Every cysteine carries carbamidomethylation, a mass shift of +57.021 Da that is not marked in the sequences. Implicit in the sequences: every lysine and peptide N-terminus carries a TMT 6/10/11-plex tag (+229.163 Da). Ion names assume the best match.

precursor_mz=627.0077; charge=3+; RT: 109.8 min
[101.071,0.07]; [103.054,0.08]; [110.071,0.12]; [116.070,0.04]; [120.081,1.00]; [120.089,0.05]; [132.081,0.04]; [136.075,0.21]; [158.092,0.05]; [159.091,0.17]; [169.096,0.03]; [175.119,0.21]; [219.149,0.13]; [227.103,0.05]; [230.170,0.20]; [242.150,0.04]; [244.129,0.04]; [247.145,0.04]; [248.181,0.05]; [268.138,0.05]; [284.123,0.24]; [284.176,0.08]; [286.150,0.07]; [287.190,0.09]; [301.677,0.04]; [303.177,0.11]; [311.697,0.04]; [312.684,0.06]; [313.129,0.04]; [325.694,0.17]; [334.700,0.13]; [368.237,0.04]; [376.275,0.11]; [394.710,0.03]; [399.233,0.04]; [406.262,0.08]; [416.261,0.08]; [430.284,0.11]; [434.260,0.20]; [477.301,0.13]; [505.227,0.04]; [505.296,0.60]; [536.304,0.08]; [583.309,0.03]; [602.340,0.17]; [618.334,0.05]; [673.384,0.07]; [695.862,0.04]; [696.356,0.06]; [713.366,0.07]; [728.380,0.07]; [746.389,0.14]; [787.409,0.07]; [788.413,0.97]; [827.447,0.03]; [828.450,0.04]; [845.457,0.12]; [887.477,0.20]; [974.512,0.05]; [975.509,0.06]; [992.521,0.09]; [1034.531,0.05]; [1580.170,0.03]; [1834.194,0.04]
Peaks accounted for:
imm F	120.081
b6	788.413
b3	505.296
PAD internal	284.123
y1	175.119
whole tag	230.170
b2	434.260
b7	887.477
imm W	159.091
b4	602.340
y5	746.389
a3	477.301
VF-CO internal	219.149
y6	845.457
y2	303.177
b1	287.190
y7	992.521
y3	416.261
a2	406.262
b5	673.384
y2-NH3	286.150
imm Q	101.071
y7-NH3	975.509
y1-NH3	158.092
b8	1034.531
y4	618.334
VF internal	247.145
y3-NH3	399.233
LQ internal	242.150
AP internal	169.096
Leading candidate: GFAPADVFVQW[Oxidation]LQR [75%]
Measured neutral mass: 1878.001 Da

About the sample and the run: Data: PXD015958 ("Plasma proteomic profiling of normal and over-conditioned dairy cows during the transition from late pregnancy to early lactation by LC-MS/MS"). The sample was sourced from Bos taurus. Enzymatic digestion was performed using trypsin. The instrument was Q Exactive Plus.